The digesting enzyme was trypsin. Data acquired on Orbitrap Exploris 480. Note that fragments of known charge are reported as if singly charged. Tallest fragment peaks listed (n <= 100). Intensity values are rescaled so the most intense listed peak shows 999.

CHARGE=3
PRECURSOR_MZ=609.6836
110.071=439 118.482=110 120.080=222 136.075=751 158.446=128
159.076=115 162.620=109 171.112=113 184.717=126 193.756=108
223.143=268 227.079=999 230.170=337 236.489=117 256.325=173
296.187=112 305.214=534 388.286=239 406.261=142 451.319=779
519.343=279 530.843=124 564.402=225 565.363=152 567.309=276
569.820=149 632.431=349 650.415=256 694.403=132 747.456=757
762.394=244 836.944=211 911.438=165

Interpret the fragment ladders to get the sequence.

The neutral mass is 1826.029 Da for the 3+ precursor at m/z 609.6836.

y ladder, read from the C-terminal end, beginning with water plus a proton (19.018):
y1 451.319: +432.301 = K(+304.21)
y2 565.363: +114.044 = N
y3 694.403: +129.040 = E
From the last y ion to the intact peptide (MH+): 1132.63 = a stretch of undetermined residues

b ladder, read from the N-terminal end, beginning with a proton (1.007):
b1 406.261: +405.254 = T with the terminal +304.21
b2 519.343: +113.082 = L/I
b3 632.431: +113.088 = L/I
b4 747.456: +115.025 = D

b 747.456 plus y 694.403 differs from the neutral mass plus two protons by 386.18 = a stretch of undetermined residues

Sequence with mass gaps: (tmtpro)-TLLD[386.18 Da]ENK(tmtpro). L = Leu or Ile.

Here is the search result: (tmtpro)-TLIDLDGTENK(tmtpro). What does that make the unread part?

- LDGT: calculated 386.180, observed 386.18
Calculated mass 1826.028 Da; observed 1826.029 Da.

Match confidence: 0.99
Matched peaks:
y1	451.319
y2	565.363
y3	694.403
b1	406.261
b2	519.343
b3	632.431
b4	747.456
whole tag	305.214